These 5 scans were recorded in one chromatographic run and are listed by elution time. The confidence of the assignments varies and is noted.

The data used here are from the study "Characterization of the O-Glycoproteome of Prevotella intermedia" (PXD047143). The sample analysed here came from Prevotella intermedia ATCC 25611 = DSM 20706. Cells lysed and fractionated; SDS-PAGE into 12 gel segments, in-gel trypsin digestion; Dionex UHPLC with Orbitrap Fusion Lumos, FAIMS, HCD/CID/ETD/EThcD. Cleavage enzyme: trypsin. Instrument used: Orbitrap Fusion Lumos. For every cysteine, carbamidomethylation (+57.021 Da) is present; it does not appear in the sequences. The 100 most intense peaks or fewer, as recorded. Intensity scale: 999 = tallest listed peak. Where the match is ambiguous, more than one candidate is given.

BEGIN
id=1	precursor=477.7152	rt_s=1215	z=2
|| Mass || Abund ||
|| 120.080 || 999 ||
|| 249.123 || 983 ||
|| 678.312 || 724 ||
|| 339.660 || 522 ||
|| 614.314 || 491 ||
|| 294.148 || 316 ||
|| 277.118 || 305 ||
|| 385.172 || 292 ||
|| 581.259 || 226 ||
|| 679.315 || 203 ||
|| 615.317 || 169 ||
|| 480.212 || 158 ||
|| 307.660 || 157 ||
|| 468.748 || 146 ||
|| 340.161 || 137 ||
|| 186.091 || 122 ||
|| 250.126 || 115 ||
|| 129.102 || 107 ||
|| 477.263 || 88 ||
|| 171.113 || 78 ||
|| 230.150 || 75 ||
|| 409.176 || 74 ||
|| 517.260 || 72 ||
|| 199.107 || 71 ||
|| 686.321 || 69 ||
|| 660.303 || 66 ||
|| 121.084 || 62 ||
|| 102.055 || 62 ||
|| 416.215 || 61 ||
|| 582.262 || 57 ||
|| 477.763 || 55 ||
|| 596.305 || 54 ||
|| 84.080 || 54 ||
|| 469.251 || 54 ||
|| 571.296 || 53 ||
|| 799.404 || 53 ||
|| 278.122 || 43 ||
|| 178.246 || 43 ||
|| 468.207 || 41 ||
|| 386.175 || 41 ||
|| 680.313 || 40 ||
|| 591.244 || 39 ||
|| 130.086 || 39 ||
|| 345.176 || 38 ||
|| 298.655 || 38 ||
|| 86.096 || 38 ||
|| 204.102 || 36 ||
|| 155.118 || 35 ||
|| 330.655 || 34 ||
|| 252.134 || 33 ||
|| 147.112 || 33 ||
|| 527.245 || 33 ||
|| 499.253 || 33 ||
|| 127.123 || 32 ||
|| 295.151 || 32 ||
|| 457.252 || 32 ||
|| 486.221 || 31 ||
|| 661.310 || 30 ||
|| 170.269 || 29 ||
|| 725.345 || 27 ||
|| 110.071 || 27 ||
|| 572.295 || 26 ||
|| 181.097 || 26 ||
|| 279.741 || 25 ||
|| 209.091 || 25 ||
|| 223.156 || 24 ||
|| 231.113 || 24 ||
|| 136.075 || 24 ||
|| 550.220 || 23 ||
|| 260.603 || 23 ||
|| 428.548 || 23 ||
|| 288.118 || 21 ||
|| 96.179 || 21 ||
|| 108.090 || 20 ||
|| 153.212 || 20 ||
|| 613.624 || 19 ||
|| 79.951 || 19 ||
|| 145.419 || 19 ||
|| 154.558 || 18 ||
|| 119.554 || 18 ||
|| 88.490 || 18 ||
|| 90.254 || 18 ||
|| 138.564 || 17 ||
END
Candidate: FEPTADM(ox)K, very strong, 99%
Modified residues: oxidation on M7
Molecular formula: C41H63N9O15S
Calculated mass: 953.4164 Da
Intensity explained: 81%
Neutral mass: 953.416 Da
What each peak is: 84.080 is imm(K-NH3) | 102.055 is imm(E) | 120.080 is imm(F) | 121.084 is imm(F) isotope | 129.102 is y1-H2O | 130.086 is y1-NH3 | 147.112 is y1 | 171.113 is internal PT-CO | 181.097 is internal PT-H2O | 199.107 is internal PT | 230.150 is y2-CH4SO | 249.123 is a2 | 250.126 is a2 isotope | 277.118 is b2 | 278.122 is b2 isotope | 288.118 is internal TAD | 294.148 is y2 | 295.151 is y2 isotope | 307.660 is y6-CH4SO++ | 330.655 is y6-H2O++ | 339.660 is y6++ | 340.161 is y6++ isotope | 345.176 is y3-CH4SO | 385.172 is internal PTAD | 386.175 is internal PTAD isotope | 409.176 is y3 | 416.215 is y4-CH4SO | 480.212 is y4 | 517.260 is y5-CH4SO | 581.259 is y5 | 582.262 is y5 isotope | 614.314 is y6-CH4SO | 615.317 is y6-CH4SO isotope | 660.303 is y6-H2O | 661.310 is y6-H2O isotope | 678.312 is y6 | 679.315 is y6 isotope | 680.313 is y6 2nd isotope

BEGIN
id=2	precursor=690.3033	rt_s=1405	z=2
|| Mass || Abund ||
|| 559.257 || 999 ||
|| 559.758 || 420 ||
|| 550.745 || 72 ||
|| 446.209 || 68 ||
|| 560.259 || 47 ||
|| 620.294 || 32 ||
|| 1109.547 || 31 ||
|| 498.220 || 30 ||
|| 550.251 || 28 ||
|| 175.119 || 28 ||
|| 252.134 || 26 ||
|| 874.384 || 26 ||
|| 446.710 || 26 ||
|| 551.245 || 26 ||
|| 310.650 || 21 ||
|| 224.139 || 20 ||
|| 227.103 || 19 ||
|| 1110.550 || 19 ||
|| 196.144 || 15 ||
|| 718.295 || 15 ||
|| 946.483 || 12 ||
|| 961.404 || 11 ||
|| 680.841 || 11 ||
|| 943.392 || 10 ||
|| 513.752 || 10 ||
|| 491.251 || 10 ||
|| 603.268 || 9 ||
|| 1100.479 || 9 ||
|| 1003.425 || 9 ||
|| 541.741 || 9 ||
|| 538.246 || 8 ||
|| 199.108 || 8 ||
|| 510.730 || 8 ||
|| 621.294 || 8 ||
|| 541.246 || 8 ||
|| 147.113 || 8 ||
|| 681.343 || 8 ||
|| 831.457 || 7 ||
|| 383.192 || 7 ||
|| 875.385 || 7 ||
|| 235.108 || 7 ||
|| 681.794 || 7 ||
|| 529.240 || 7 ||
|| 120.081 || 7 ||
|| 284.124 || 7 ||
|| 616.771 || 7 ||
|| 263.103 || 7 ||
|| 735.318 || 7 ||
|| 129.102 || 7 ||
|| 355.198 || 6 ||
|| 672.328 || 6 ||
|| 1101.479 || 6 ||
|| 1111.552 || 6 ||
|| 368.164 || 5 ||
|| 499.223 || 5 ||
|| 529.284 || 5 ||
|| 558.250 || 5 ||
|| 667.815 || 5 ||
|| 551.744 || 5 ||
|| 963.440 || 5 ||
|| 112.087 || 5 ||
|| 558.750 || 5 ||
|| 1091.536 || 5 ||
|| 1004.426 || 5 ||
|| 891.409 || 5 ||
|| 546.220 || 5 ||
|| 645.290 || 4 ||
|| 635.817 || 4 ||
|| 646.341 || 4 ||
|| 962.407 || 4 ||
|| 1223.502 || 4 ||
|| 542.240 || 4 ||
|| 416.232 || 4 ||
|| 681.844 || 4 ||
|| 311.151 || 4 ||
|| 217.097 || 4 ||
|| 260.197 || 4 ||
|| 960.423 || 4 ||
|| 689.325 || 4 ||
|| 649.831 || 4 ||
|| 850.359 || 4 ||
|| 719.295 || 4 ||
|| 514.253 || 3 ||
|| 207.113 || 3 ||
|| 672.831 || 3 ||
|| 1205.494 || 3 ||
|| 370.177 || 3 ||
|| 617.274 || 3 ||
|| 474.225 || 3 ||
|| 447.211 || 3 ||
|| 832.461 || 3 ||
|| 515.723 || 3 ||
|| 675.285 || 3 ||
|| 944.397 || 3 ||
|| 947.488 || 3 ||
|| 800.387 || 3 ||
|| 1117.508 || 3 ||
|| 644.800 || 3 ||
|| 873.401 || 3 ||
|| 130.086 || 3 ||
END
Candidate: FDPEGVDECRR, strong, 90%
Modified residues: only the fixed ones
Molecular formula: C56H86N18O21S
Calculated mass: 1378.5936 Da
Intensity explained: 84%
Neutral mass: 1378.592 Da
What each peak is: 112.087 is imm(R-NH3) | 120.081 is imm(F) | 175.119 is y1 | 199.108 is internal PE-CO | 227.103 is internal PE | 235.108 is a2 | 263.103 is b2 | 284.124 is internal PEG | 368.164 is y5++ | 383.192 is internal PEGV | 446.209 is y7++ | 446.710 is y7++ isotope | 447.211 is y7++ 2nd isotope | 474.225 is y3-NH3 | 491.251 is y3 | 498.220 is internal PEGVD | 499.223 is internal PEGVD isotope | 510.730 is y8++ | 546.220 is b5 | 550.251 is y9-H2O++ | 550.745 is y9-NH3++ | 551.245 is y9-NH3++ isotope | 551.744 is y9-NH3++ 2nd isotope | 559.257 is y9++ | 559.758 is y9++ isotope | 560.259 is y9++ 2nd isotope | 603.268 is y4-NH3 | 616.771 is y10++ | 617.274 is y10++ isotope | 620.294 is y4 | 621.294 is y4 isotope | 645.290 is b6 | 681.794 is p-NH3++ | 718.295 is y5-NH3 | 719.295 is y5-NH3 isotope | 735.318 is y5 | 873.401 is y7-H2O | 874.384 is y7-NH3 | 875.385 is y7-NH3 isotope | 891.409 is y7 | 1003.425 is y8-NH3 | 1004.426 is y8-NH3 isotope | 1100.479 is y9-NH3 | 1101.479 is y9-NH3 isotope | 1117.508 is y9 | 1205.494 is b10

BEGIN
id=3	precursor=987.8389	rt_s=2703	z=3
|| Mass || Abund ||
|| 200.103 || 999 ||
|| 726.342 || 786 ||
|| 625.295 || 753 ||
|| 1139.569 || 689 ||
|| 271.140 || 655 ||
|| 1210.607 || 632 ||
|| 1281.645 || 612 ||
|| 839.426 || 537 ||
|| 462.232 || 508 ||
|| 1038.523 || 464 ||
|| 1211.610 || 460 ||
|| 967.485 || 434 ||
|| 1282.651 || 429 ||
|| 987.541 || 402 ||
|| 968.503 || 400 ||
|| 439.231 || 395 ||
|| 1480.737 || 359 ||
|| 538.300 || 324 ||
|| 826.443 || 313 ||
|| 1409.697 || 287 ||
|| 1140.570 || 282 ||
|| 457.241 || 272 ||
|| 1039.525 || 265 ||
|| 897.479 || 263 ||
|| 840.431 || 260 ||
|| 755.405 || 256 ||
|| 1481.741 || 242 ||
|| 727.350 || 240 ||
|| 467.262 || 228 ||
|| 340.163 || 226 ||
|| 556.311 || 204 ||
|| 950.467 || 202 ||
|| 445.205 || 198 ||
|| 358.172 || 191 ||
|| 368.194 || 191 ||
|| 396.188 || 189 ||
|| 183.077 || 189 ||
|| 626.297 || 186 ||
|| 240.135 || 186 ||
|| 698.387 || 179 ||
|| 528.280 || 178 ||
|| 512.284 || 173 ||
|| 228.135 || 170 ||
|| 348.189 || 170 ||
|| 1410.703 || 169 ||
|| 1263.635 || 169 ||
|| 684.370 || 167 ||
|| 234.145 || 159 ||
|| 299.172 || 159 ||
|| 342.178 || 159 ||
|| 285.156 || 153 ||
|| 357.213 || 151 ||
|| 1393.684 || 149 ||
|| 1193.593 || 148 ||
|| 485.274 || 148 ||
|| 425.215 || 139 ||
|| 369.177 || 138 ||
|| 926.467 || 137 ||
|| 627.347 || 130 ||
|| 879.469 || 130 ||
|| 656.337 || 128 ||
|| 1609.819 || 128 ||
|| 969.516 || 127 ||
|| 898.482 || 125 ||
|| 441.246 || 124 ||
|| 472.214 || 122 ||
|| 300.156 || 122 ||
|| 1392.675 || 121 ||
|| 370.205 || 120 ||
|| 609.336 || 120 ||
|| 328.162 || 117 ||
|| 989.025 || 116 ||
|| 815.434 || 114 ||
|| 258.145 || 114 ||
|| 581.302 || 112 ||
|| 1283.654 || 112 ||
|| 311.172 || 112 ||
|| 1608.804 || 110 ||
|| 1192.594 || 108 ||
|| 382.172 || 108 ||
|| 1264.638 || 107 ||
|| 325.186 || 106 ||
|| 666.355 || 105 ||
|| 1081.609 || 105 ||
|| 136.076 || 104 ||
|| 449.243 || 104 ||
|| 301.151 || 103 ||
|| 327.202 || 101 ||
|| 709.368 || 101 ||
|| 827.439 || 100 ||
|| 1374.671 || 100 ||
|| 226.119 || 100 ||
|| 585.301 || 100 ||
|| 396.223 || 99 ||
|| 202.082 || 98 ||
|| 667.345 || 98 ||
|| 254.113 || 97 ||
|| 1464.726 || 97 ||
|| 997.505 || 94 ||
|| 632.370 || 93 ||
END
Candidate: AQASVVQAAAALNSAQAQAATAQLTYNNSK, very strong, 99%
Modified residues: none
Molecular formula: C124H205N39O45
Calculated mass: 2960.4952 Da
Intensity explained: 78%
Neutral mass: 2960.495 Da
What each peak is: 136.076 is imm(Y) | 183.077 is b2-NH3 | 200.103 is b2 | 202.082 is internal NS | 228.135 is internal VQ | 234.145 is y2 | 240.135 is internal ASV-H2O | 254.113 is b3-NH3 | 258.145 is internal ASV | 271.140 is b3 | 285.156 is internal AAAA | 299.172 is internal VQA | 301.151 is internal TAQ | 327.202 is internal VVQ | 328.162 is internal QAQ | 340.163 is b4-H2O | 342.178 is internal QAAA | 348.189 is y3 | 357.213 is internal ASVV | 358.172 is b4 | 439.231 is b5-H2O | 445.205 is y4-NH3 | 457.241 is b5 | 462.232 is y4 | 538.300 is b6-H2O | 556.311 is b6 | 625.295 is y5 | 626.297 is y5 isotope | 666.355 is b7-H2O | 667.345 is b7-NH3 | 684.370 is b7 | 726.342 is y6 | 727.350 is y6 isotope | 755.405 is b8 | 826.443 is b9 | 827.439 is b9 isotope | 839.426 is y7 | 840.431 is y7 isotope | 879.469 is b10-H2O | 897.479 is b10 | 898.482 is b10 isotope | 950.467 is y8-NH3 | 967.485 is y8 | 997.505 is y19++ | 1038.523 is y9 | 1039.525 is y9 isotope | 1081.609 is b12 | 1139.569 is y10 | 1140.570 is y10 isotope | 1192.594 is y11-H2O | 1193.593 is y11-H2O isotope | 1210.607 is y11 | 1211.610 is y11 isotope | 1263.635 is y12-H2O | 1264.638 is y12-H2O isotope | 1281.645 is y12 | 1282.651 is y12 isotope | 1283.654 is y12 2nd isotope | 1392.675 is y13-NH3 | 1393.684 is y13-NH3 isotope | 1409.697 is y13 | 1410.703 is y13 isotope | 1480.737 is y14 | 1481.741 is y14 isotope | 1608.804 is y15 | 1609.819 is y15 isotope

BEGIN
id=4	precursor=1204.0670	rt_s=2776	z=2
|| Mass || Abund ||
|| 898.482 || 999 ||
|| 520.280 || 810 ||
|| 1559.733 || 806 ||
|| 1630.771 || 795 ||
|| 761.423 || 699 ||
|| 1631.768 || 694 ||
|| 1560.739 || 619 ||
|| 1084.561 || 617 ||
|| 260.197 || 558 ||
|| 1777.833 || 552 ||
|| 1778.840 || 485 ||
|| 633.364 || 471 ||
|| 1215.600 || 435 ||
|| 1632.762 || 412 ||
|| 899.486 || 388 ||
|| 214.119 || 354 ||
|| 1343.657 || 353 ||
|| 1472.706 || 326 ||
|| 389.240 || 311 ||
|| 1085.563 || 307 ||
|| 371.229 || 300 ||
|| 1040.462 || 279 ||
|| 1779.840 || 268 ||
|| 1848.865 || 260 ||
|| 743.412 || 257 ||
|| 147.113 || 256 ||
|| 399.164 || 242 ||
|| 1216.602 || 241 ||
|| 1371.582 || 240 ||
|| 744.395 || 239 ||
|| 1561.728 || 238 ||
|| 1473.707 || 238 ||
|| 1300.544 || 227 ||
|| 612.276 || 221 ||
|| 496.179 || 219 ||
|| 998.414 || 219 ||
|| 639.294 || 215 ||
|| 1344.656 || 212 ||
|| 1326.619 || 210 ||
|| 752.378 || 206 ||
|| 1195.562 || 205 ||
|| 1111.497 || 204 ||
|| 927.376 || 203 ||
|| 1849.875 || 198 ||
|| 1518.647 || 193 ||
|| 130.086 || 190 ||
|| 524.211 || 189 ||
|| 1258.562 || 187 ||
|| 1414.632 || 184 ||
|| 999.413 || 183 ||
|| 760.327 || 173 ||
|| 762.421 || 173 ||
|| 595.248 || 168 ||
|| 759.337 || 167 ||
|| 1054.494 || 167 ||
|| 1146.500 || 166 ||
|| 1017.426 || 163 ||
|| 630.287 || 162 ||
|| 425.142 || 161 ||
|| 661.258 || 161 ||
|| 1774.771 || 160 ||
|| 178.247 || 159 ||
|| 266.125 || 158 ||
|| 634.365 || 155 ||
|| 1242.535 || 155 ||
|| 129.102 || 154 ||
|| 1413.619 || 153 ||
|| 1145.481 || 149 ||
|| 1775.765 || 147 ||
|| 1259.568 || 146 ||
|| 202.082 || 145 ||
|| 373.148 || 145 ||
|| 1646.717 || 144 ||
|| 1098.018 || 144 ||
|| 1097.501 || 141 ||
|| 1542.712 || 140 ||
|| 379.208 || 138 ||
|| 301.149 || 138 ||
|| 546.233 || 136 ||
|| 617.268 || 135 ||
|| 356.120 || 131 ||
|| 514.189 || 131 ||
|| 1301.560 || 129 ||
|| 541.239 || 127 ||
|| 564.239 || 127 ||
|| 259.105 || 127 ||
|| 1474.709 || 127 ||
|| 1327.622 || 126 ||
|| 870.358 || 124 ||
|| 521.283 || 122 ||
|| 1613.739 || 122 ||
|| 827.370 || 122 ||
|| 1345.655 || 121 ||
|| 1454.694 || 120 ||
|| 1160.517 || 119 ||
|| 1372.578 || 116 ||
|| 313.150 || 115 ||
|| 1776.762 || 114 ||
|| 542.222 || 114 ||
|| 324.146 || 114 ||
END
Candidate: VNSGGGSAFASEQMWHQIMELK, very strong, 99%
Modified residues: none
Molecular formula: C104H159N29O33S2
Calculated mass: 2406.1097 Da
Intensity explained: 70%
Neutral mass: 2406.119 Da
What each peak is: 129.102 is y1-H2O | 130.086 is y1-NH3 | 147.113 is y1 | 202.082 is internal NS | 214.119 is b2 | 259.105 is internal NSG | 260.197 is y2 | 266.125 is internal HQ | 301.149 is b3 | 324.146 is internal WH | 371.229 is y3-H2O | 379.208 is internal HQI | 389.240 is y3 | 520.280 is y4 | 521.283 is y4 isotope | 541.239 is b7-H2O | 542.222 is b7-NH3 | 612.276 is b8-H2O | 630.287 is b8 | 633.364 is y5 | 634.365 is y5 isotope | 743.412 is y6-H2O | 744.395 is y6-NH3 | 759.337 is b9-H2O | 760.327 is b9-NH3 | 761.423 is y6 | 762.421 is y6 isotope | 898.482 is y7 | 899.486 is y7 isotope | 1084.561 is y8 | 1085.563 is y8 isotope | 1097.501 is y20++ | 1215.600 is y9 | 1216.602 is y9 isotope | 1343.657 is y10 | 1344.656 is y10 isotope | 1345.655 is y10 2nd isotope | 1454.694 is y11-H2O | 1472.706 is y11 | 1473.707 is y11 isotope | 1474.709 is y11 2nd isotope | 1542.712 is y12-NH3 | 1559.733 is y12 | 1560.739 is y12 isotope | 1613.739 is y13-NH3 | 1630.771 is y13 | 1631.768 is y13 isotope | 1632.762 is y13 2nd isotope | 1774.771 is b17 | 1775.765 is b17 isotope | 1776.762 is b17 2nd isotope | 1777.833 is y14 | 1778.840 is y14 isotope | 1779.840 is y14 2nd isotope | 1848.865 is y15 | 1849.875 is y15 isotope

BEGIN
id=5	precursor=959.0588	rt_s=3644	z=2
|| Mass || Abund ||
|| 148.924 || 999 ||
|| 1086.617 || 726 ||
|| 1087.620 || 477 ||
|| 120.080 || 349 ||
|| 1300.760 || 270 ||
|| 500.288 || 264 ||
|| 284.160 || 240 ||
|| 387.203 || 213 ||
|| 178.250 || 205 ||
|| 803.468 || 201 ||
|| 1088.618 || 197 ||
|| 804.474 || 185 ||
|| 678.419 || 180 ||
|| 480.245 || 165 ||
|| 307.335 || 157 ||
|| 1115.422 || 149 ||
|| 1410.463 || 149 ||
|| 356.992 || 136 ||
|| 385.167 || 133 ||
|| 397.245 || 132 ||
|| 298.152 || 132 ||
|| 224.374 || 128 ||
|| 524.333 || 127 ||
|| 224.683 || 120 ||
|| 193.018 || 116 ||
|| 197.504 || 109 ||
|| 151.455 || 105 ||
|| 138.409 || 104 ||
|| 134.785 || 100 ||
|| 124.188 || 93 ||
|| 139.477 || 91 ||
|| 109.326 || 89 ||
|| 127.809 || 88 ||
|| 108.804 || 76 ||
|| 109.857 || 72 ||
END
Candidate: IGFVTVTLPVSPIIAFDK, weak, 60% or other, weak, 40%
Neutral mass: 1916.103 Da
What each peak is: 120.080 is imm(F) | 284.160 is internal PVS | 397.245 is internal LPVS | 480.245 is y4 | 500.288 is b5-H2O | 803.468 is y7 | 804.474 is y7 isotope | 1086.617 is y10 | 1087.620 is y10 isotope | 1088.618 is y10 2nd isotope | 1300.760 is y12